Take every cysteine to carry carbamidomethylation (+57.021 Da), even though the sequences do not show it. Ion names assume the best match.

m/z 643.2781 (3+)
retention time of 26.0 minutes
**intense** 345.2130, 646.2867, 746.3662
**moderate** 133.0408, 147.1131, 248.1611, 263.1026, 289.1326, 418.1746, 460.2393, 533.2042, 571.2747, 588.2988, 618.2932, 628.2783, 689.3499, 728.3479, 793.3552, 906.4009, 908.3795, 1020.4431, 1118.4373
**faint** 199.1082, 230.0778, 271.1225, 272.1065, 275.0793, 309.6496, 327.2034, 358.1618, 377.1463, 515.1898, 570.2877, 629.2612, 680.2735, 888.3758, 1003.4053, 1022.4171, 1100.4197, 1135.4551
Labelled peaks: a1 (133.0408) | y1 (147.1131) | internal PT (199.1082) | internal DN (230.0778) | y2 (248.1611) | internal FD (263.1026) | b2-H2O (271.1225) | b2-NH3 (272.1065) | internal NC (275.0793) | b2 (289.1326) | y3-H2O (327.2034) | y3 (345.2130) | internal EDI (358.1618) | internal FDN (377.1463) | b3 (418.1746) | y4 (460.2393) | b4-H2O (515.1898) | b4 (533.2042) | y5-H2O (570.2877) | y5-NH3 (571.2747) | y5 (588.2988) | a5 (618.2932) | b5-H2O (628.2783) | b5-NH3 (629.2612) | b5 (646.2867) | y6 (689.3499) | y7-H2O (728.3479) | y7 (746.3662) | b6 (793.3552) | y8-H2O (888.3758) | y8 (906.4009) | b7 (908.3795) | y9-NH3 (1003.4053) | y9 (1020.4431) | b8 (1022.4171) | y10-NH3 (1118.4373) | y10 (1135.4551)
Best hit: CKEDIFDNCGTQDPTK
Est. probability: 99%
Modifications: only the fixed ones
Formula: C78H122N22O31S2
Share of listed intensity explained: 98%
Cleavages seen: 14 of 15
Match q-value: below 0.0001
Protein: DUF7707 domain-containing protein (SMACR_04937, A0A8S8ZJC3)
Taxon: Sordaria macrospora
Neutral mass: 1926.812 Da

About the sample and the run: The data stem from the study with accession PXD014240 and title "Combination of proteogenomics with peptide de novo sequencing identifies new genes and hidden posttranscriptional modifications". In terms of species, the sample is from Sordaria macrospora. Sample conditions: strain: R19027 (wild type); genotype: wild type; genome: PRJNA391581; material: mycelium; time: 7 days; medium: BMM liquid medium; method: trypsin digestion, pH 8. The enzyme used for digestion was trypsin.